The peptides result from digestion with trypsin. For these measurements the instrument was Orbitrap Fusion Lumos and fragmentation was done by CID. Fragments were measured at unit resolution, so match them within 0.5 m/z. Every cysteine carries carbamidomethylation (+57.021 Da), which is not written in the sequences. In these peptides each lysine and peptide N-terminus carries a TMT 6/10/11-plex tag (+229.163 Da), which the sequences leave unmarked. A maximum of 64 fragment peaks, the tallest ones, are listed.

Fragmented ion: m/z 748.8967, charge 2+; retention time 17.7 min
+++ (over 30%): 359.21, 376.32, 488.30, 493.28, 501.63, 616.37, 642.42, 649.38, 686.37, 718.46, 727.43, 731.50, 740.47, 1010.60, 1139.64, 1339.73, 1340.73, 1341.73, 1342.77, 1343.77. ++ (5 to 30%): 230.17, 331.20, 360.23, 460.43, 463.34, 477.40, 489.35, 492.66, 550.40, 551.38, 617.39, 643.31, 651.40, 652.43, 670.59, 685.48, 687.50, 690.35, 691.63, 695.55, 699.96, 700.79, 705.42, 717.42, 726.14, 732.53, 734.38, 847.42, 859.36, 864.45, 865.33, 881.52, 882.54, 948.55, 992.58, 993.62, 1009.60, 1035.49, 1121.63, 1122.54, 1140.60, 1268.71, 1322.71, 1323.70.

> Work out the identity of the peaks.
a1 at 331.20, b1 at 359.21, b1 M+1 at 360.23, y1 at 376.32, a2 at 460.43, y2 at 463.34, b2 at 488.30, y3 at 550.40, b3 at 616.37, b3 M+1 at 617.39, y4 at 651.40, a4 at 717.42, b4-H2O at 727.43, y6-NH3 at 864.45, y6 at 881.52, y7-NH3 at 992.58, y7 at 1009.60, b8 or y8-NH3 at 1121.63

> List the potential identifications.
EEQETTSSK, probability 99%

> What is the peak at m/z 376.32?
m/z 376.32 represents y1, namely the last residue (K), charge 1+.

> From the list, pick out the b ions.
b1, b2 and b3.